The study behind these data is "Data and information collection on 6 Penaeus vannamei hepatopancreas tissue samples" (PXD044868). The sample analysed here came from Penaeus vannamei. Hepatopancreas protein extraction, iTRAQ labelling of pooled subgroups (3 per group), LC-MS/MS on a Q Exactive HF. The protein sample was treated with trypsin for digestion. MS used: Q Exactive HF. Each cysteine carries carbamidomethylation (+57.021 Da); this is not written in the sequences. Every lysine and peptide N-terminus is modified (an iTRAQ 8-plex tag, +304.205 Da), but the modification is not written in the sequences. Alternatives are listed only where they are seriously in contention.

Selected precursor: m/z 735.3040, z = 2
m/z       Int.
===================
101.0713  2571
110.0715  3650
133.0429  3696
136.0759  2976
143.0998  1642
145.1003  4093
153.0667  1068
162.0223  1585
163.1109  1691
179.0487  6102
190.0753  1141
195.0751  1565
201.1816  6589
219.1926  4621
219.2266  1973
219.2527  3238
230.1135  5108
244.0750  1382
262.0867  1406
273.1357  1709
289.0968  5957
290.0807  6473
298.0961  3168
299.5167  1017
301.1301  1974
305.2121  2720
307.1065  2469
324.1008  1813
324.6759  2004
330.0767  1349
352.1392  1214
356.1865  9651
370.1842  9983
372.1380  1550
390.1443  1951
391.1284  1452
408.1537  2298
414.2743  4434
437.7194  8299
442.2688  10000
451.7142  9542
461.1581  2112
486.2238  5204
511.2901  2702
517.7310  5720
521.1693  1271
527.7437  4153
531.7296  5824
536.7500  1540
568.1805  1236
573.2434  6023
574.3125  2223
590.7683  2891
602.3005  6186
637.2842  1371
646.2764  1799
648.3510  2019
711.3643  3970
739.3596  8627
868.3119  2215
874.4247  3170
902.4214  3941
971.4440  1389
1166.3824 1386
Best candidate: HCHYCTQC [very high, 99%]
Modifications: only the fixed ones; Error: -1.2 ppm; Bonds covered: 7 of 7; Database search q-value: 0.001; From protein: Putative beta-tubulin (C7M84_019241, A0A423SFE4); Protein positions: 643-650; Taxon: Penaeus vannamei; Cleavage: one end was not made by the enzyme
Fragment assignments:
179.0487  y1
307.1065  y2
408.1537  y3
568.1805  y4
868.3119  y6
442.2688  b1
602.3005  b2
739.3596  b3
902.4214  b4
451.7142  b4++
531.7296  b5++
646.2764  b7++
289.0968  y2-H2O
290.0807  y2-NH3
390.1443  y3-H2O
391.1284  y3-NH3
573.2434  b6-H2O++
414.2743  a1
711.3643  a3
874.4247  a4
230.1135  internal-TQ
244.0750  internal-CT-H2O
262.0867  internal-CT
273.1357  internal-HY-CO
298.0961  internal-CH
301.1301  internal-HY
324.1008  internal-YC
461.1581  internal-CHY
101.0713  imm Q
110.0715  imm H
133.0429  imm C(cam)
136.0759  imm Y
305.2121  intact tag